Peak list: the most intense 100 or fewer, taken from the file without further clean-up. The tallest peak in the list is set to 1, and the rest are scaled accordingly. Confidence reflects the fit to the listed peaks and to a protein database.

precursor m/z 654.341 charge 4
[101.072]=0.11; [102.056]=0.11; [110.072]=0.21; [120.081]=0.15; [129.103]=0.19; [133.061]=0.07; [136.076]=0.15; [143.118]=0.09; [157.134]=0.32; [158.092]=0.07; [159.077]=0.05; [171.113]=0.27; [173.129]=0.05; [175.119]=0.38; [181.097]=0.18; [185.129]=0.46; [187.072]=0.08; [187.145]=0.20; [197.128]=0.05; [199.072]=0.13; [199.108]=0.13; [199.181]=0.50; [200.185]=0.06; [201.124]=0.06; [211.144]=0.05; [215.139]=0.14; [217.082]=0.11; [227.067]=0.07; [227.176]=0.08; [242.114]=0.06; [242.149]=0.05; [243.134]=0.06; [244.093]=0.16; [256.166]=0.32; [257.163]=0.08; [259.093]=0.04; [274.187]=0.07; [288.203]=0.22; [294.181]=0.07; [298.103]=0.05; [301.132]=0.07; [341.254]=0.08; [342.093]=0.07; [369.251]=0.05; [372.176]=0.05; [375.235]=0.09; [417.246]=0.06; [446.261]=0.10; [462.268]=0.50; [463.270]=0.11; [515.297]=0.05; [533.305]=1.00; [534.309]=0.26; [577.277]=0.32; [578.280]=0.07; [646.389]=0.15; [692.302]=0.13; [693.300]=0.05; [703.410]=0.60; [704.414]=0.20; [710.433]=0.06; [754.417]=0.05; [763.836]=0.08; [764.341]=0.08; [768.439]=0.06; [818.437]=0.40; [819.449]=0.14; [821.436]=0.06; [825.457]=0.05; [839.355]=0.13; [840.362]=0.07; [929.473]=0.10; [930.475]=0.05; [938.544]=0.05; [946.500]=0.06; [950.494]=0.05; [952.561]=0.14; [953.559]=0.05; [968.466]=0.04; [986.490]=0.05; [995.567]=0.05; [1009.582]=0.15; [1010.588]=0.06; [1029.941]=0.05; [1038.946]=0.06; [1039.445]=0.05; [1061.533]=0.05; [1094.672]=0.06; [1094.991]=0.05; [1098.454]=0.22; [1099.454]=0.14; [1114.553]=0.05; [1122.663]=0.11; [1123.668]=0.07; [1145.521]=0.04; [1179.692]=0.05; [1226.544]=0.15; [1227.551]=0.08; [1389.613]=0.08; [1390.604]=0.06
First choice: LAALQGRLEGLGSSEADQDGLASTVR
How sure: 99%
Modifications: none; Molecular formula: C108H184N34O41; Share of listed intensity explained: 59%; Protein match: Cytoskeleton-associated protein 4 (CKAP4, Q07065); Residues: 448-473; Protein's organism: Homo sapiens; Observed mass: 2613.335 Da; Stretches of unproven order: L1-A2, Q5-R7, L8-E9, S13-A16
Peak annotations:
mz,ion
101.072,Imm-Q
102.056,Imm-E
143.118,int GL-CO
157.134,a2+
158.092,y1-NH3+
159.077,int AS
171.113,int GL
173.129,int TV-CO
175.119,y1+
185.129,b2+
187.072,int EG
199.072,int SE-H2O
201.124,int TV
215.139,int LE-CO
217.082,int SE
242.149,int LQ
243.134,int LE
244.093,int DQ
256.166,b3+
257.163,y2-NH3+
274.187,y2+
341.254,a4+
369.251,b4+
375.235,y3+
462.268,y4+
463.270,y4+ 13C
515.297,y5-H2O+
533.305,y5+
534.309,y5+ 13C
646.389,y6+
703.410,y7+
704.414,y7+ 13C
710.433,b7+
818.437,y8+
929.473,y9-NH3+
930.475,y9-NH3+ 13C
946.500,y9+
952.561,b9+
953.559,b9+ 13C
1009.582,b10+
1010.588,b10+ 13C
1061.533,y10+
1094.672,a11+
1114.553,y11-H2O+
1122.663,b11+
1123.668,b11+ 13C
1179.692,b12+

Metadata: Organism of origin: Homo sapiens. Conditions of this sample: material: fibroblast cells; treatment: interleukin 1-beta; extract: nuclear protein fraction; method: data-dependent LC-MS/MS, Q Exactive, label-free. The digesting enzyme was trypsin. Tandem mass spectra were obtained by HCD.